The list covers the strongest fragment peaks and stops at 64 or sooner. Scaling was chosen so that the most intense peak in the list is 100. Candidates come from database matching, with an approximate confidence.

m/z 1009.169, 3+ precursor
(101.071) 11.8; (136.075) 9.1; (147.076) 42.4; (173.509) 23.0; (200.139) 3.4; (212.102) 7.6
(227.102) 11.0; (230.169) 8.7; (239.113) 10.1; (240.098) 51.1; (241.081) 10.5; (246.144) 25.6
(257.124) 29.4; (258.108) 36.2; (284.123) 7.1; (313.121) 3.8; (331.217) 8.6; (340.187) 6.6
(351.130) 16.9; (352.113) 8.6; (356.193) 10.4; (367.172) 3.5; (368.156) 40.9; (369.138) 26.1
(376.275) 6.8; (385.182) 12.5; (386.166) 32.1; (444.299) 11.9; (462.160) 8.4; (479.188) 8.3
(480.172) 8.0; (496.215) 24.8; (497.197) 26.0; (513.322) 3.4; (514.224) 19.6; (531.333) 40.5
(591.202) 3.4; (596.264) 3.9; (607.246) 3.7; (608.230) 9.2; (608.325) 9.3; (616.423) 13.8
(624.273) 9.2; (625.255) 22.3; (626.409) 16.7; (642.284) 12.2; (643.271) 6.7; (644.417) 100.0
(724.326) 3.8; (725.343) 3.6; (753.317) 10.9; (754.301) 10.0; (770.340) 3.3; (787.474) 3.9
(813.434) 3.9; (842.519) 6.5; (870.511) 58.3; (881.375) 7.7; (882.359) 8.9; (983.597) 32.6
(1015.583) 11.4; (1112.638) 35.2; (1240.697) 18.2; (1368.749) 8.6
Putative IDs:
1. (+229.16)-TLSLPELEQQQEQQQEQQQEQVQ, confident, 99%
PTMs: a TMT 6/10/11-plex tag on the N-terminus
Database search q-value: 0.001
Taxon: Homo sapiens
Order taken from the database: P5-E6, Q11-Q21
Interpreted peaks:
101.071: immonium Q
147.076: y(1)
230.169: whole tag
246.144: y(2)
331.217: b(1)
340.187: int(LPE)
356.193: y(3)-H2O
368.156: int(EQQ-H2O)
385.182: int(QQQ)
386.166: int(EQQ)
444.299: b(2)
513.322: b(3)-H2O
514.224: int(EQQQ)
531.333: b(3)
616.423: a(4)
626.409: b(4)-H2O
644.417: b(4)
725.343: int(PELEQQ)
842.519: a(6)
870.511: b(6)
983.597: b(7)
1112.638: b(8)
1240.697: b(9)
1368.749: b(10)

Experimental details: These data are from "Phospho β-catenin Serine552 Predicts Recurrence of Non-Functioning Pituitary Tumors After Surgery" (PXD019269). The sample under study is from Homo sapiens. Recorded for this sample: material: pituitary tumour tissue; clinical group: non-functioning pituitary tumour; extract: TiO2 phosphopeptide enrichment; tmt channels: non-invasive/non-recurrent (126), invasive (127, 129), recurrent (130); fraction: bRPLC fraction 2. The digestion used trypsin. The instrument was LTQ Orbitrap, and the fragmentation method was HCD.